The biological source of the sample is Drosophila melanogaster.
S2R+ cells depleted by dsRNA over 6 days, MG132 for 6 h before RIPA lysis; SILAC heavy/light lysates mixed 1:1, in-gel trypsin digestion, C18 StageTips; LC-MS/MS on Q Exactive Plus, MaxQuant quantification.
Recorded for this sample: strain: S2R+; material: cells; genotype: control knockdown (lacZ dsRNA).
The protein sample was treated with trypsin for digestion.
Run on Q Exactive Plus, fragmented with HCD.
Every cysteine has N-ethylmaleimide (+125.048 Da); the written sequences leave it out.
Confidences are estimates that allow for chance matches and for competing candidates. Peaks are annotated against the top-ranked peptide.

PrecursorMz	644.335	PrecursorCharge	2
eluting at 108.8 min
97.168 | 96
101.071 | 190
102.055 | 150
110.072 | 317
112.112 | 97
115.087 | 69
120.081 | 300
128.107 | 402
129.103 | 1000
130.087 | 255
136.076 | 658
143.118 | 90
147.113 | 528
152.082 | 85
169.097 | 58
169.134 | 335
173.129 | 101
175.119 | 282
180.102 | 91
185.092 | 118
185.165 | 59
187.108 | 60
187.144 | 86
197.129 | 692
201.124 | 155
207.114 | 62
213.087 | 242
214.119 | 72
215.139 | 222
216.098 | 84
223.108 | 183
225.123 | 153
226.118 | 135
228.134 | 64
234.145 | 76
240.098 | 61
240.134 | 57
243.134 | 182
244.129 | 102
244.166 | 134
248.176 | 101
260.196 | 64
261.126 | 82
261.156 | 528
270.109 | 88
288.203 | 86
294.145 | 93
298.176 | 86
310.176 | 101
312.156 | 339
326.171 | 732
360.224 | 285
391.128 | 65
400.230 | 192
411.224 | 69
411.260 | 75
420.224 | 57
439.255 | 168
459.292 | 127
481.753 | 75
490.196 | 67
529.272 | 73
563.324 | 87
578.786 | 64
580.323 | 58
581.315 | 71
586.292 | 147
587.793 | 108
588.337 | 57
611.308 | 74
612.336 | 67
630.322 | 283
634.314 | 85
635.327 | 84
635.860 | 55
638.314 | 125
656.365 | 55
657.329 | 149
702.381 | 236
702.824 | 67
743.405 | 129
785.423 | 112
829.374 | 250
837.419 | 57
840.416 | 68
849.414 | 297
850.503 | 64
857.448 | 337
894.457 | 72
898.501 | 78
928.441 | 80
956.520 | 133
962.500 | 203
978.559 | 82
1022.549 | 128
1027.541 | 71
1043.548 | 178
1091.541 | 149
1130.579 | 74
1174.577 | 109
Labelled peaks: no ion series assigned
ID: no reliable match